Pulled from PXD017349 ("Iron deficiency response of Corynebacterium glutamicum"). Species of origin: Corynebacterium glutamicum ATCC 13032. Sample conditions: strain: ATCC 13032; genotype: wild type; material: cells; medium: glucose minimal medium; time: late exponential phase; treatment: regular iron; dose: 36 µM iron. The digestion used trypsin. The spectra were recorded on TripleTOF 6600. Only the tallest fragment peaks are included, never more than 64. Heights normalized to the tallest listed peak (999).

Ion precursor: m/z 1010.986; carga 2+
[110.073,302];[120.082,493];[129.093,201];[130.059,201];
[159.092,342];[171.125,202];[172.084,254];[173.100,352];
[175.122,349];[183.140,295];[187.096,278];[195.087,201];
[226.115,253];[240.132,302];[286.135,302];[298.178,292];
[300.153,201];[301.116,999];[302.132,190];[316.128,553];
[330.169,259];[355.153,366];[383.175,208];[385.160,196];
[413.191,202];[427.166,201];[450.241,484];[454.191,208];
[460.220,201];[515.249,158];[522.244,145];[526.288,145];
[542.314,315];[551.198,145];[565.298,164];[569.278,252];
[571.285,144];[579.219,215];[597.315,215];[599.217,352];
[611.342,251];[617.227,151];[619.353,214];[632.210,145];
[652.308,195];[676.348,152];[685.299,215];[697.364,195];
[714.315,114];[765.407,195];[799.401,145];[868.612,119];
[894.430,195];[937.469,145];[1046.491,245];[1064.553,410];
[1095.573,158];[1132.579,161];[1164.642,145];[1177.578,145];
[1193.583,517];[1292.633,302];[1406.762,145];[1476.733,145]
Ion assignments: y1 = 175.122; y3 = 450.241; y5 = 652.308; y7 = 894.430; y9 = 1064.553; y10 = 1193.583; y11 = 1292.633; b3 = 301.116; b5-NH3 = 599.217; internal EIS = 330.169; imm. F = 120.082; imm. W = 159.092
Peptide candidates:
* NGEWEIVEGLEISDFQR (0.99)
Theoretical neutral mass: 2019.9538 Da
Cleavages seen: 8 of 16
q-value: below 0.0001
Source protein: Malate dehydrogenase (mdh, Q8NN33)
Residues: 291-307
Neutral mass: 2019.957 Da